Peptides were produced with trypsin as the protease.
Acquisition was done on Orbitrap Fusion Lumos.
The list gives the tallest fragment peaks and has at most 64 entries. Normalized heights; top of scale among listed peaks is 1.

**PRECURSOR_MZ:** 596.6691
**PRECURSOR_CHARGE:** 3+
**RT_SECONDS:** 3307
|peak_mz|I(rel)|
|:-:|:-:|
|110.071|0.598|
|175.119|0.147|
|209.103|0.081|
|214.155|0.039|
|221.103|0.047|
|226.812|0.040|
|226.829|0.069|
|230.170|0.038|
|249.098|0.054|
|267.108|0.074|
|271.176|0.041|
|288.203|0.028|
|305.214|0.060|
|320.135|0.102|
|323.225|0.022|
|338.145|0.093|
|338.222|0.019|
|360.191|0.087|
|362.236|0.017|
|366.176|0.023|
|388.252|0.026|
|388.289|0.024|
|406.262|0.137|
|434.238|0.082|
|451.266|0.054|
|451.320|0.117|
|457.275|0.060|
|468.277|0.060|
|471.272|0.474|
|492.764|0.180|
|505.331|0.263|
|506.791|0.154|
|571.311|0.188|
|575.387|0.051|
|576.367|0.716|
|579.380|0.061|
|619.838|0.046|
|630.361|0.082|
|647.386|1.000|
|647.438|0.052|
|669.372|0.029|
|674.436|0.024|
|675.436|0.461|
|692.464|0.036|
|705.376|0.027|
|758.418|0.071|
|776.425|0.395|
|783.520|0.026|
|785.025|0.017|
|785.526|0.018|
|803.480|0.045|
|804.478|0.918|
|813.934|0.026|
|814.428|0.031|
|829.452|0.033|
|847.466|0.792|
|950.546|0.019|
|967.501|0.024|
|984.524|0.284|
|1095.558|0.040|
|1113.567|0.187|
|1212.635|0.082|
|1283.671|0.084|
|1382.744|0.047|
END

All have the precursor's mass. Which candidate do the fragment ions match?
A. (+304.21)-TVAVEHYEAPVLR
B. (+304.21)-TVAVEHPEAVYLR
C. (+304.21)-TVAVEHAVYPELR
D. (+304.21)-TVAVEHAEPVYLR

The answer is D, (+304.21)-TVAVEHAEPVYLR. Matching the b and y ions to the spectrum gives 15 for A, 18 for B, 17 for C and 22 for D.

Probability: 99%
Peak identities:
* 175.119 = y1
* 288.203 = y2
* 451.266 = y3
* 647.386 = y5
* 776.425 = y6
* 847.466 = y7
* 984.524 = y8
* 492.764 = y8^2
* 1113.567 = y9
* 1212.635 = y10
* 1283.671 = y11
* 1382.744 = y12
* 406.262 = b1
* 505.331 = b2
* 576.367 = b3
* 675.436 = b4
* 804.478 = b5
* 471.272 = b6^2
* 506.791 = b7^2
* 571.311 = b8^2
* 619.838 = b9^2
* 669.372 = b10^2
* 271.176 = y2-NH3
* 434.238 = y3-NH3
* 630.361 = y5-NH3
* 758.418 = y6-H2O
* 829.452 = y7-H2O
* 967.501 = y8-NH3
* 1095.558 = y9-H2O
* 647.438 = a4
* 209.103 = internal-HA
* 249.098 = internal-EH-H2O
* 267.108 = internal-EH
* 320.135 = internal-EHA-H2O
* 338.145 = internal-EHA
* 360.191 = internal-PVY
* 366.176 = internal-VEH
* 110.071 = Imm-H
* 305.214 = cleaved tag